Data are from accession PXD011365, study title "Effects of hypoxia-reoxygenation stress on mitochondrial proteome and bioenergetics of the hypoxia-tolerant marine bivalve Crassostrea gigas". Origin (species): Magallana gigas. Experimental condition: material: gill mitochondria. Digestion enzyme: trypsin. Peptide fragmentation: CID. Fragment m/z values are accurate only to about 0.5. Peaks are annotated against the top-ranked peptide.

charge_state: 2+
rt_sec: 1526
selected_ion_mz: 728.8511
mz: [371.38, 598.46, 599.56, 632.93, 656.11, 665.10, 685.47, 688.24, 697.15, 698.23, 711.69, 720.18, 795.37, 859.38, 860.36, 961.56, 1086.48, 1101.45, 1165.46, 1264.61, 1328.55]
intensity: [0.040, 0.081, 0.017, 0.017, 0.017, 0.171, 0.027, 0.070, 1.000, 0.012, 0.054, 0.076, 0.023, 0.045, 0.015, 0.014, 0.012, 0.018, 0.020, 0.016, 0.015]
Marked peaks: 371.38 [y3]; 598.46 [y5]; 665.10 [y11 2+]; 859.38 [b7]; 1086.48 [b9]; 1264.61 [b11-H2O]; 599.56 [y5 isotope]; 860.36 [b7 isotope]
Peptide: KYGM(ox)TM(ox)DNLPVR
Certainty: 99%
Modifications: oxidation on M4 and oxidation on M6; Molecular formula: C61H101N17O20S2; Monoisotopic mass: 1455.6850 Da; Error: +1.8 ppm; Cleavages seen: 3 of 11; Organism: Magallana gigas